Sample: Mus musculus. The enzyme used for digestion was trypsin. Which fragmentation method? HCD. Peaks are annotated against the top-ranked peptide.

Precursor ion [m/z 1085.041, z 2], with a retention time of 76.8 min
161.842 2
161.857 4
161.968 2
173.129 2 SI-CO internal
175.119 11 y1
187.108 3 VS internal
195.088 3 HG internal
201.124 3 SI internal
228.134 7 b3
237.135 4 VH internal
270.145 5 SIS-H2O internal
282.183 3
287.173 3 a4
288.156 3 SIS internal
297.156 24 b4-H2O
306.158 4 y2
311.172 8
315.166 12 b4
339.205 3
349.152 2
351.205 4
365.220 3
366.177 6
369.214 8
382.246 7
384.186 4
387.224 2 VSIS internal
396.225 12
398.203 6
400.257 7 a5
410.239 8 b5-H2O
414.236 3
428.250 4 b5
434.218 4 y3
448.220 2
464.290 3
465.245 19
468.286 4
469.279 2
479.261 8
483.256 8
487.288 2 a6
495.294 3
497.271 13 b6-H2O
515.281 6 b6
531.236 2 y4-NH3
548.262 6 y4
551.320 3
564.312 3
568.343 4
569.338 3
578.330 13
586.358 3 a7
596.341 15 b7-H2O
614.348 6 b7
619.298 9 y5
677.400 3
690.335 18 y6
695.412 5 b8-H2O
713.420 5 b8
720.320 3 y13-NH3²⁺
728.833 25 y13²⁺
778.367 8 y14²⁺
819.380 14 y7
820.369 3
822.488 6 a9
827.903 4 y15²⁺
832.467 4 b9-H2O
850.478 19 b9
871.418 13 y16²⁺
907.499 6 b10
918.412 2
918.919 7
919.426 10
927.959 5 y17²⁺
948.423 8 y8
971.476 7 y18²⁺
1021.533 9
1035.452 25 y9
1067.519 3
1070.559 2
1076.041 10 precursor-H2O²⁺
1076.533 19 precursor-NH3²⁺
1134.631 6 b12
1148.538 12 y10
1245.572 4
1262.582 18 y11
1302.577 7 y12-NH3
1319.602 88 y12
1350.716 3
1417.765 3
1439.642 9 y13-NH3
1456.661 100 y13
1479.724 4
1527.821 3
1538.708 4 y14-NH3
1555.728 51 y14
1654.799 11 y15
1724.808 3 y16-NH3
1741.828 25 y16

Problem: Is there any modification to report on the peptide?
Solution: The answer is no.

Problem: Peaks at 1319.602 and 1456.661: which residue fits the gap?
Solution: With a residue mass of 137.059, histidine (H) matches the gap of 137.059.

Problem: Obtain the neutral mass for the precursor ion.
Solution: 2168.067 Da, the result of (m/z minus 1.00728) times 2.

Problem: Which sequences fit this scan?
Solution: AGVSISVVHGNLSEEAANQMR, 0.99

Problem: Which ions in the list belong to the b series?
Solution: b3, b4, b5, b6, b7, b8, b9, b10 and b12.

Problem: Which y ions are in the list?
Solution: y1, y2, y3, y4, y5, y6, y7, y8, y9, y10, y11, y12, y13, y14, y15, y16, y17 and y18.

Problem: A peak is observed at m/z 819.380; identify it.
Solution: m/z 819.380 is due to y7, that is, the last 7 residues (EAANQMR), charge 1+.

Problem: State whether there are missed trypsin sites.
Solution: Missed sites: 0.